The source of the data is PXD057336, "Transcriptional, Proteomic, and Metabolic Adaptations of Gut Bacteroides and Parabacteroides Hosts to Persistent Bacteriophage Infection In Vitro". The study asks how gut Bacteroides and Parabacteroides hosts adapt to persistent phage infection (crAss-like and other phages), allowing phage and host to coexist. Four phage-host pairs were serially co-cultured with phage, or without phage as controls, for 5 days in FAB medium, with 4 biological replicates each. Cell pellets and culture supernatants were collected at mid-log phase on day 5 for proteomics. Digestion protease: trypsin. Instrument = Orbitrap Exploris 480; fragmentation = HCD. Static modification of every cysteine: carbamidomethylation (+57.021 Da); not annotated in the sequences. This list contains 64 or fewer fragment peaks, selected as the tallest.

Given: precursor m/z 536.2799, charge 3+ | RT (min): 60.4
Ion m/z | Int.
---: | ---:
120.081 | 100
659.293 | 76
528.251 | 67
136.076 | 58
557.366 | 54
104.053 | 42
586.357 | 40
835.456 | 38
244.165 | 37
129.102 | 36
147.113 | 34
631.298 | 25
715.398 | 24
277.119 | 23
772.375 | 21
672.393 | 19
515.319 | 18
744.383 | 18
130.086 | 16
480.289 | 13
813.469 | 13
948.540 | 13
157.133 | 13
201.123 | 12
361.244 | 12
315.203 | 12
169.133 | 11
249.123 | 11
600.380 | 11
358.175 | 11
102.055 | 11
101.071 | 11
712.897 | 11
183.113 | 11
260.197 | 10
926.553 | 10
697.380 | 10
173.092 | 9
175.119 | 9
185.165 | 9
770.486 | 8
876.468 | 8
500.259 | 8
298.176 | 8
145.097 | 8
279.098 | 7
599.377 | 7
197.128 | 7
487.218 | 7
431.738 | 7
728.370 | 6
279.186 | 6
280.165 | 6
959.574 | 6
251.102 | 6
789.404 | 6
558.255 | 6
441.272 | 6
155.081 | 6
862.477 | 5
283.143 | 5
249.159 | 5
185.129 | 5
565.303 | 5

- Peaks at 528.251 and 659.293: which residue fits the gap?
  The distance between the peaks is 131.042, which fits the residue mass of methionine (M), 131.040.

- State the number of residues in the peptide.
  Number of residues: 14.

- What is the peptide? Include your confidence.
  RAENGMIYDPVTIK (confidence 99%)

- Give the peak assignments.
  147.113: y1
260.197: y2
361.244: y3
557.366: y5
279.186: y5^2+
672.393: y6
835.456: y7
948.540: y8
528.251: b5
659.293: b6
772.375: b7
129.102: y1-H2O
130.086: y1-NH3
500.259: a5
631.298: a6
744.383: a7
169.133: internal PV-CO
183.113: internal VT-H2O
197.128: internal PV
201.123: internal VT
251.102: internal YD-CO
279.098: internal YD
280.165: internal PVT-H2O
298.176: internal PVT
102.055: imm E
104.053: imm M
136.076: imm Y

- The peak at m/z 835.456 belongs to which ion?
  The ion y7 accounts for m/z 835.456: the last 7 residues (YDPVTIK), charge 1+.

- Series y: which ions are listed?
  y1, y2, y3, y5, y6, y7 and y8.